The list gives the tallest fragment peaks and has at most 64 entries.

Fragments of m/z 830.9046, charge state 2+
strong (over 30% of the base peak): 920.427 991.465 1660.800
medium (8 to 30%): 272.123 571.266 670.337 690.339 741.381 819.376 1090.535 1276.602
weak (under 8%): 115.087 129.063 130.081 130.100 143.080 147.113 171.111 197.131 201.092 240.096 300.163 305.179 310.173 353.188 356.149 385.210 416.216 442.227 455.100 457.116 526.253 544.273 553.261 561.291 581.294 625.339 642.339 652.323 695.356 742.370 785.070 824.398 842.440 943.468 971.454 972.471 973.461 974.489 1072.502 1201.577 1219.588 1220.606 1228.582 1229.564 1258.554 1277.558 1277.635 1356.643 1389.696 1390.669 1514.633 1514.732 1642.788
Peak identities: 147.113 is y(1) +K, 305.179 is y(3) +GT, 561.291 is y(5) +QQ, 690.339 is y(6) +E, 819.376 is y(7) +E, 920.427 is y(8) +T, 991.465 is y(9) +A, 1090.535 is y(10) +V, 1219.588 is y(11) +E, 1276.602 is y(12) +G, 1389.696 is y(13) +L, 695.356 is y(13)(2+), 143.080 is b(2) +AA, 272.123 is b(3) +E, 385.210 is b(4) +L, 442.227 is b(5) +G, 571.266 is b(6) +E, 670.337 is b(7) +V, 741.381 is b(8) +A, 842.440 is b(9) +T, 971.454 is b(10) +E, 1228.582 is b(12) +EQ, 1356.643 is b(13) +Q, 416.216 is y(4)-NH3, 544.273 is y(5)-NH3, 973.461 is y(9)-H2O, 1201.577 is y(11)-H2O, 553.261 is b(6)-H2O, 652.323 is b(7)-H2O, 115.087 is a(2), 642.339 is a(7), 943.468 is a(10), 1660.800 is p, 171.111 is LG internal
Peptide matches:
  AAELGEVATEEQQGTK, probability 99%
Modified residues: none
Formula: C68H113N19O29
Theoretical neutral mass: 1659.7952 Da
Precursor mass error: -0.3 ppm
Intensity explained: 83%
Bonds covered: 13 of 15
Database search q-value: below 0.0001
Precursor neutral mass: 1659.795 Da
Stretches of unproven order: G14-T15

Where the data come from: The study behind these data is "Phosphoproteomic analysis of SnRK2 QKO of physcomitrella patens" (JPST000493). The enzyme used for digestion was trypsin. The spectra were recorded on TripleTOF 5600.